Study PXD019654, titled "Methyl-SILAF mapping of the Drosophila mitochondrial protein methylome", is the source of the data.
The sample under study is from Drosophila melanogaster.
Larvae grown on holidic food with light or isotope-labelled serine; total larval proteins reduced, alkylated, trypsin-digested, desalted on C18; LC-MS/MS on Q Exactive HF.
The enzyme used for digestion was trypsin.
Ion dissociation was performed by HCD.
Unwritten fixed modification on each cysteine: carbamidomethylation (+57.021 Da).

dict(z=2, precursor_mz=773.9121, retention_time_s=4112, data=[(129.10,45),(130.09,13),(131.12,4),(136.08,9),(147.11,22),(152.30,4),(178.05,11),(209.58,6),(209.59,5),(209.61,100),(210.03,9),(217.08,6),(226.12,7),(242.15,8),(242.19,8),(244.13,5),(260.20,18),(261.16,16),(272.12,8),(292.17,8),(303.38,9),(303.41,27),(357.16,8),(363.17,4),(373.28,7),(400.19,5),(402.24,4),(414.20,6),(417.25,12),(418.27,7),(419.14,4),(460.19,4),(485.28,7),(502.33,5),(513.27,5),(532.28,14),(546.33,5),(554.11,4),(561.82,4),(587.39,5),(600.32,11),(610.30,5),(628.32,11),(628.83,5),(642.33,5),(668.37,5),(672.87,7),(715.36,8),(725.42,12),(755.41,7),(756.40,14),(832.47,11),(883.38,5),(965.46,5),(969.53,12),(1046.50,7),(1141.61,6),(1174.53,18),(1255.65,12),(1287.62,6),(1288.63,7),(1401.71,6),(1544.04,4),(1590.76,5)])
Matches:
1. YKNTAHCAVEILK: secure, 99%
Monoisotopic mass: 1545.7973 Da
Error: +7.9 ppm
Explained intensity: 34%
Bonds covered: 8 of 12
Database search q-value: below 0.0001
From protein: Citrate transport protein (sea, Q7KSQ0)
Residues: 264-276
Residues whose order the peaks leave open: Y1-K2, T4-A5, C7-V9
Peak identities:
mz,ion
129.10,y(1)-H2O
130.09,y(1)-NH3
136.08,immonium Y
147.11,y(1)
242.19,y(2)-H2O
260.20,y(2)
292.17,b(2)
373.28,y(3)
460.19,int(CAVE)
502.33,y(4)
628.32,y(11)^2
715.36,b(6)
832.47,y(7)
969.53,y(8)
1141.61,y(10)
1174.53,b(10)
1255.65,y(11)
1287.62,b(11)